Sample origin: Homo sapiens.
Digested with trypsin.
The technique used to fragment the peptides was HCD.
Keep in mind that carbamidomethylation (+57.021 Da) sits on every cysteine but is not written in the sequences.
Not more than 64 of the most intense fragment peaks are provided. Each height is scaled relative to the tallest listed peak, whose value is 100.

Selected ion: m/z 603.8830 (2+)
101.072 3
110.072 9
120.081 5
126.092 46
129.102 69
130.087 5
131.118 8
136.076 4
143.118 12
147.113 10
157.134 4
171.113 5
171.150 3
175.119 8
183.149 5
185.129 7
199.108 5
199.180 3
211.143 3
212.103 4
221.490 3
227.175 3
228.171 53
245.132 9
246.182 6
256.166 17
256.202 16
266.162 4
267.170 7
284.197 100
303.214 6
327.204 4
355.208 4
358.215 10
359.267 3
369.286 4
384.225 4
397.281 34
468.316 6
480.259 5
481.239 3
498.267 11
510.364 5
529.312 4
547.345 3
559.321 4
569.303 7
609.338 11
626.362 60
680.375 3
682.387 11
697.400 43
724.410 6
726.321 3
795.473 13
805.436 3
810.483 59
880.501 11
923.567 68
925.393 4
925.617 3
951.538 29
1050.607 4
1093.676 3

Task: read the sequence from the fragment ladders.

Neutral precursor mass: 1205.751 Da, from m/z 603.8830 at charge 2+.

y-ion series, C-terminus onward, starting at 19.018 (water plus a proton):
y1 147.113: +128.095 = K
y2 303.214: +156.101 = R
y4 529.312: +226.098 = a gap that could be E + P
y5 626.362: +97.050 = P
y6 697.400: +71.038 = A
y7 810.483: +113.083 = L/I
y8 923.567: +113.084 = L/I
Intact peptide (MH+) less the final y ion: 283.19 = an open gap

b series, N-terminal end first, starting from the mass of a proton (1.007):
b? 284.197: +283.190 = an open gap
b? 397.281: +113.084 = L/I
b? 510.364: +113.083 = L/I

These steps get as far as <gap 283.190>LLAP<gap 226.098>RK, leaving the gaps open. I and L are not distinguished.

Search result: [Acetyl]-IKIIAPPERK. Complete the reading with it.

283.190 Da is [Acetyl]-IK, whose residues add up to 283.190.
226.098 Da is PE, whose residues add up to 226.095.
Its calculated mass is 1205.750 Da, and the precursor gives 1205.751.

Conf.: 85%
Other contenders: IK[Acetyl]IIAPPERK, probability 10%
Fragment matches for the leading candidate:
b2 284.197
y1-H2O 129.102
y8 923.567
y5 626.362
y7 810.483
y6 697.400
b3 397.281
a2 256.202
y5-NH3 609.338
y1 147.113
int. IA 185.129
b2-NH3 267.170
y2 303.214
y1-NH3 130.087
int. PPER 480.259
b4 510.364
y4 529.312
int. IA-CO 157.134
a3 369.286
int. II 227.175
int. II-CO 199.180
y6-NH3 680.375